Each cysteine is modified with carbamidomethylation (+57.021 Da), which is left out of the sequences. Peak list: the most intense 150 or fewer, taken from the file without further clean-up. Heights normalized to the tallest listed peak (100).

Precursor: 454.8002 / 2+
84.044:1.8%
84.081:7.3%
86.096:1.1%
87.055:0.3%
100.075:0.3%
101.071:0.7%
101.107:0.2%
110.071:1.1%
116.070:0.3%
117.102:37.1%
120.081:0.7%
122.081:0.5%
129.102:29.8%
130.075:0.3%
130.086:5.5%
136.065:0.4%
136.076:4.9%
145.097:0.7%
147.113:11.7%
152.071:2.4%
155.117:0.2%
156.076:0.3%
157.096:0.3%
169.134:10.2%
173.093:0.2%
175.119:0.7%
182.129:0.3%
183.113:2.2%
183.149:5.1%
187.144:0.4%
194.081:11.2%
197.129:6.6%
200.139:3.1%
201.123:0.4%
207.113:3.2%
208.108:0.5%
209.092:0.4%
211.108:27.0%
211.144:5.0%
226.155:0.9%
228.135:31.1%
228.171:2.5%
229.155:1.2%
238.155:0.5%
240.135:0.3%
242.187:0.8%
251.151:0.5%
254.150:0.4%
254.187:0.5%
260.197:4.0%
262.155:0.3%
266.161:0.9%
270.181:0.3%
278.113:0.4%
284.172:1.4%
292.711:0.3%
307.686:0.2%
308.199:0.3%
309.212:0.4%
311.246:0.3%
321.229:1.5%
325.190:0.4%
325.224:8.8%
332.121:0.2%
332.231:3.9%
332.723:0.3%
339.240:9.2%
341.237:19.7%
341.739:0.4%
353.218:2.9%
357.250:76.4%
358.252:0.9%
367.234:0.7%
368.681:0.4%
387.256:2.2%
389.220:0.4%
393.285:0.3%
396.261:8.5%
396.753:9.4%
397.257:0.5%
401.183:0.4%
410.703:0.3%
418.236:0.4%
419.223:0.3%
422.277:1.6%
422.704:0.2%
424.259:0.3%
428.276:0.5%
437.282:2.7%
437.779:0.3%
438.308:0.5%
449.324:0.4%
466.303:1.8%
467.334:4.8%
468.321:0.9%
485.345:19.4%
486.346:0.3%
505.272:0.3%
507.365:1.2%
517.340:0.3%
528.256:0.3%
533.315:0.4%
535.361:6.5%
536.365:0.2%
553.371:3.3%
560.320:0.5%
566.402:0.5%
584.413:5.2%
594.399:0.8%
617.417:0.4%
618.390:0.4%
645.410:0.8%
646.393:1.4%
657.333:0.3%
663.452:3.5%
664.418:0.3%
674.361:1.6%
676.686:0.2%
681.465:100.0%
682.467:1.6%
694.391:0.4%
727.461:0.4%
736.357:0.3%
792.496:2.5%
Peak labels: y1 +K at 147.113; y2 +L at 260.197; y3 +P at 357.250; y4 +K at 485.345; y5 +V at 584.413; y5++ at 292.711; y6 +P at 681.465; y6++ at 341.237; b2 +VQ at 228.135; b3 +P at 325.190; b4 +V at 424.259; y1-H2O at 129.102; y1-NH3 at 130.086; y2-H2O at 242.187; y3-H2O at 339.240; y4-H2O at 467.334; y4-NH3 at 468.321; y6-NH3++ at 332.723; y7-NH3 at 792.496; y7-NH3++ at 396.753; b2-NH3 at 211.108; a2 at 200.139; a4 at 396.261; int. PV-CO at 169.134; int. PL-CO at 183.149; int. PV at 197.129; int. PL at 211.144; int. KP at 226.155; int. VK at 228.171; int. PVK at 325.224; int. PVKP at 422.277; int. VKPL at 438.308; int. PVKPL at 535.361; Q-NH3 immonium at 84.044; K-NH3 immonium at 84.081; L/I immonium at 86.096; Q immonium at 101.071; K immonium at 101.107; y6++ iso1 at 341.739; y3 iso1 at 358.252; y7-NH3++ iso1 at 397.257; y4 iso1 at 486.346; int. PVKPL iso1 at 536.365; y6 iso1 at 682.467
Putative IDs: {"VQPVKPLK": "99%"}
Modified residues: none
Theoretical neutral mass: 907.5855 Da
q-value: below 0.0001
Source protein: Protein NEOXANTHIN-DEFICIENT 1 (KIW84_010045, A0A9D5BB09)
Protein positions: 245-252
Organism: Pisum sativum
Order not fixed by the main ion series: V1-Q2

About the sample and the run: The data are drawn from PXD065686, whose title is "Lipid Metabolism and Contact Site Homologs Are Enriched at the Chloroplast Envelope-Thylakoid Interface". The sample analysed here came from Lathyrus oleraceus. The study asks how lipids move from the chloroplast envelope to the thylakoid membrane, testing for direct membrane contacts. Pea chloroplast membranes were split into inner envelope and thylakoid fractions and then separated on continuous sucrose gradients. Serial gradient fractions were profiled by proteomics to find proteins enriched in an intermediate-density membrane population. Digestion: trypsin. The instrument used was Orbitrap Eclipse.